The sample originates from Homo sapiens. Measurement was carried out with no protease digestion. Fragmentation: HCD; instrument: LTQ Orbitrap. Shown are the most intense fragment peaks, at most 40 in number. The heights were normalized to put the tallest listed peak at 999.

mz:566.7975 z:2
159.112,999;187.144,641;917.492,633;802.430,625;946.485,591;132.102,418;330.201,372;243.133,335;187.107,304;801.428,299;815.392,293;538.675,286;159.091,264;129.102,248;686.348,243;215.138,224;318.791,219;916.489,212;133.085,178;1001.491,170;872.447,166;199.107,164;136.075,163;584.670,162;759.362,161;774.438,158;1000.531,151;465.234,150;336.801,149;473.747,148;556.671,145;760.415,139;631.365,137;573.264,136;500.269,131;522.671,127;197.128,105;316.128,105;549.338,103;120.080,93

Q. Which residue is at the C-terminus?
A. Leucine or isoleucine, i.e. L/I.

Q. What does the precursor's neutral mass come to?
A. With 1.00728 as the proton mass, (m/z − 1.00728) × 2 = 1131.580 Da.

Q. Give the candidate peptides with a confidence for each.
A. SVWEKEIEI - 0.99

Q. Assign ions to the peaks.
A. [(159.112, "a(2)"), (946.485, "y(7)"), (132.102, "y(1)"), (243.133, "y(2)-H2O"), (187.107, "b(2)"), (159.091, "immonium W"), (1001.491, "b(8)"), (872.447, "b(7)"), (759.362, "b(6)"), (465.234, "y(7)-NH3²⁺"), (473.747, "y(7)²⁺"), (631.365, "y(5)"), (573.264, "int(WEKE)"), (500.269, "int(EKEI)")]

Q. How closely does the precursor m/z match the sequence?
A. Against the calculated m/z of 566.7979, the error is -0.7 ppm.

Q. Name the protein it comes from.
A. A-kinase anchor protein 9 (AKAP9, Q99996), residues 816 to 824.

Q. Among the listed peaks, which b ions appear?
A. b2, b6, b7 and b8.